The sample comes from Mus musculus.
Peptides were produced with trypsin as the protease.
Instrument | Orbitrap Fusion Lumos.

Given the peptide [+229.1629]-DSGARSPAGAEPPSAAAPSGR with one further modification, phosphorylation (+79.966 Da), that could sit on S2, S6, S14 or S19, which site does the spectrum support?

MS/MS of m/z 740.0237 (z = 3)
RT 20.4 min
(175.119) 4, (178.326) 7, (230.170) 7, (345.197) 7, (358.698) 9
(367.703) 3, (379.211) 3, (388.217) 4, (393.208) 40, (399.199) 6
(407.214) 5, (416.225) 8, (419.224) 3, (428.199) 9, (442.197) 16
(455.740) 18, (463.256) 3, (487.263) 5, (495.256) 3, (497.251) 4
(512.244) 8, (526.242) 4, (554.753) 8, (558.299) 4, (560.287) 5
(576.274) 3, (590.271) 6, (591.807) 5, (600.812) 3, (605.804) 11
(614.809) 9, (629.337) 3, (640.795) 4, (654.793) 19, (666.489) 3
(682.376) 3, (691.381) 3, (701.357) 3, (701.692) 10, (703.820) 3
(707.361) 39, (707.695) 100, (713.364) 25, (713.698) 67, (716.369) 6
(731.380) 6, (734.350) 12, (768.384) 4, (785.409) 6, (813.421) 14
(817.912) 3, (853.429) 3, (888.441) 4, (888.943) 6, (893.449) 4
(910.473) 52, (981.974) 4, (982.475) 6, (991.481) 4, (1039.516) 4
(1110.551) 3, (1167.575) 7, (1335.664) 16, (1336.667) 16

The modified residue is S6: [+229.1629]-DSGARS[+79.9663]PAGAEPPSAAAPSGR. b5^2 at 358.698 and b4 at 560.287: consistent with S6, not with S2. When tested against y10^2 at 455.740, b11^2 at 654.793 and y10 at 910.473, the placement at S6 holds and the placement at S14 does not. The assignment to S6 agrees with y10^2 at 455.740, b11^2 at 654.793 and y15 at 1335.664, while the assignment to S19 does not.

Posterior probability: 0.99
Peak assignments:
175.119,y1
230.170,intact tag
345.197,b1
358.698,b5^2
393.208,b6-H3PO4^2
399.199,y4-NH3
407.214,y9^2
416.225,y4
442.197,b6^2
455.740,y10^2
487.263,y5
495.256,internal-PPSAAA
526.242,b8^2
554.753,b9^2
558.299,y6
560.287,b4
590.271,b10^2
605.804,b11-H3PO4^2
629.337,y7
654.793,b11^2
707.361,precursor-H3PO4^3
716.369,y8
734.350,precursor-NH3^3
785.409,b6-H3PO4
813.421,y9
888.441,y20-H3PO4^2
888.943,y20-H3PO4^2 iso1
893.449,y10-NH3
910.473,y10
1039.516,y11
1110.551,y12
1167.575,y13
1335.664,y15
1336.667,y15 iso1